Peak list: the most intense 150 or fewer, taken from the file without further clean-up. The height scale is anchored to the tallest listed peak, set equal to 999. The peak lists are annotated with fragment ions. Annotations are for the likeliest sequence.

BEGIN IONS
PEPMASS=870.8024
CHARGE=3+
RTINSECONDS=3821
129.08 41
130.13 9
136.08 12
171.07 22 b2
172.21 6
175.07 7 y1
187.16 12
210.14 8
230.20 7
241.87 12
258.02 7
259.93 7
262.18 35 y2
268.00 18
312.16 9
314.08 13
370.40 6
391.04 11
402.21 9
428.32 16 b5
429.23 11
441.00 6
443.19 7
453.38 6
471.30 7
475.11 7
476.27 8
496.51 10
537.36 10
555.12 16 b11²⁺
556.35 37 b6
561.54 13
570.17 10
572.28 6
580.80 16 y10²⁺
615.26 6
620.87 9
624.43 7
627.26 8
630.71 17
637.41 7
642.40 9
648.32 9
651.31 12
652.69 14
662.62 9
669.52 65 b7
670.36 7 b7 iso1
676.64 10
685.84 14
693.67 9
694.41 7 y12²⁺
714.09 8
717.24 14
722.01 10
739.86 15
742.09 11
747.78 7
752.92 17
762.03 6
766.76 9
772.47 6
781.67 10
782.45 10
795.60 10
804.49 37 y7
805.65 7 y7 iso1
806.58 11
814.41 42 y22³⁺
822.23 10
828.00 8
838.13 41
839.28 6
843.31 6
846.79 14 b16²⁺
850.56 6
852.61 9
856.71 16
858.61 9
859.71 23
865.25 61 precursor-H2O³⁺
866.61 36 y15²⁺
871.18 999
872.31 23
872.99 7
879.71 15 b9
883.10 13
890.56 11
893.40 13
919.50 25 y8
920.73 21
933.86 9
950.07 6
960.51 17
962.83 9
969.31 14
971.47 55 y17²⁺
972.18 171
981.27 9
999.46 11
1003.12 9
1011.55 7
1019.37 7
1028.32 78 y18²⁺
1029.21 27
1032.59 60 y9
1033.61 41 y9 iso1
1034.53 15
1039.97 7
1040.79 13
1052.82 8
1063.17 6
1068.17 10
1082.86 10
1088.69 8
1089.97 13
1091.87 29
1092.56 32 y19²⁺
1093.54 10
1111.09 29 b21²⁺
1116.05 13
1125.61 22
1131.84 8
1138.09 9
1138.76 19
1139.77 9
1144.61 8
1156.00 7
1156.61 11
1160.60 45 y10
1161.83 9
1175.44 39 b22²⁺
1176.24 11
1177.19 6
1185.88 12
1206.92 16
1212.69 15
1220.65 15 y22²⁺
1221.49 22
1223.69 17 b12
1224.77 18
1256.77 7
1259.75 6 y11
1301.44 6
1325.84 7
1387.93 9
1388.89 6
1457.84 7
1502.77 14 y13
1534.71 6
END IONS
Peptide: VAAGEKLPLTQDQVKLDGWAVESR (99%)
Mods: none | Molecular formula: C115H188N32O37 | Precursor error: +1.6 ppm | Share of listed intensity explained: 27% | Backbone bonds with an ion: 15 of 23 | Source protein: propionyl-CoA carboxylase (KEC54_16665, A0AAX3W9I0) | Position in protein: 315-338 | Neutral mass: 2609.385 Da

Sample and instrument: Source organism: Methylorubrum extorquens PA1. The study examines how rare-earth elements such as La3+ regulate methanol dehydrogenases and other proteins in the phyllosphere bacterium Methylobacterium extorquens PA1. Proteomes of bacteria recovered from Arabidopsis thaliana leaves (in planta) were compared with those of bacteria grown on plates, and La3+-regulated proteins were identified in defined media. Experimental condition: strain: PA1; material: bacterial cells. The peptides come from proteins digested with trypsin. Recorded with HCD fragmentation (instrument: Orbitrap Fusion). Fragment masses are of low resolution, good to about 0.5 m/z.